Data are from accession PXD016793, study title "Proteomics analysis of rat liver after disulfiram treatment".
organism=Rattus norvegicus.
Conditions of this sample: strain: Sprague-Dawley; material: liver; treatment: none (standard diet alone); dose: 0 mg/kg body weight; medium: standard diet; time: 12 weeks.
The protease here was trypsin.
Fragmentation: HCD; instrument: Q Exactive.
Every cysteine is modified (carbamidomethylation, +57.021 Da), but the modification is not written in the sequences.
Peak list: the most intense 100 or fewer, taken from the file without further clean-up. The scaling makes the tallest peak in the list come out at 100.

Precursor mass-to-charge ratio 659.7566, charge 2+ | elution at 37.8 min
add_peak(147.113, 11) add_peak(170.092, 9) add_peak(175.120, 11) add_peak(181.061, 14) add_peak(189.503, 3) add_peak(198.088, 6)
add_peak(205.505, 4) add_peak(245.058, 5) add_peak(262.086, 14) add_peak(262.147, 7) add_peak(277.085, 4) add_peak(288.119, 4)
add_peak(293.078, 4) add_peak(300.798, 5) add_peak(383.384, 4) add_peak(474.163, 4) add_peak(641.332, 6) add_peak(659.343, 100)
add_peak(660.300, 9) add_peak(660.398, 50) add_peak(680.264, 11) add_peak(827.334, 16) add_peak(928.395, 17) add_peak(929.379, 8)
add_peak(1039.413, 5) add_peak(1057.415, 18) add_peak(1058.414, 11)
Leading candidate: NM[Oxidation]ETFCEESR
Posterior probability: 99%
Alternatives: none in contention
Modifications: oxidation on M2
Formula: C51H79N15O22S2
Mass error: +1.6 ppm
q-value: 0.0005
Protein match: Leucine--tRNA ligase, cytoplasmic (Lars1, Q5PPJ6)
Location: 551-560
Species: Rattus norvegicus
Matched peaks:
175.120: y1
198.088: b2-CH4SO
245.058: b2-NH3
262.086: b2
262.147: y2
277.085: internal-M[Oxidation]E
474.163: b4-H2O
680.264: y5
827.334: y6
928.395: y7
1039.413: y8-H2O
1057.415: y8
1058.414: y8 isotope